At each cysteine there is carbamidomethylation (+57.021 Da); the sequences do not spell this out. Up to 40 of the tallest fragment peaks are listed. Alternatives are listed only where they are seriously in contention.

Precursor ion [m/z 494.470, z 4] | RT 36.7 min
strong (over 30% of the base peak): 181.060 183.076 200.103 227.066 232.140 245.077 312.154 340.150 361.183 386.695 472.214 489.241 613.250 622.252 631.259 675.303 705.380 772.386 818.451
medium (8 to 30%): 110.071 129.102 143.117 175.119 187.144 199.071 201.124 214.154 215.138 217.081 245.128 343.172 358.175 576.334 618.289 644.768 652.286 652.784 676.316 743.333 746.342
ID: EDIAQ[+0.9840]IPTCAEAGEQEGR
Estimated confidence: favoured
Close rivals: EDIAQIPTCAEAGEQEGR at M+1 (outside chance)
Deamidation and a 13C precursor both add about 1 Da.
Protein match: Zinc finger protein with KRAB and SCAN domains 3 (ZKSCAN3, Q9BRR0); Organism: Homo sapiens; Measured neutral mass: 1973.851 Da
Ion assignments (best match):
y1+: 175.119
a2+: 217.081
b2-H2O+: 227.066
y2+: 232.140
b2+: 245.077
b3-H2O+: 340.150
y3-H2O+: 343.172
y3+: 361.183
y4-NH3+: 472.214
y4+: 489.241
y5+: 618.289
y12++: 652.784
y6+: 675.303
y7+: 746.342

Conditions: The sample analysed here came from Homo sapiens. enzyme=trypsin. Precursor fragmentation: HCD.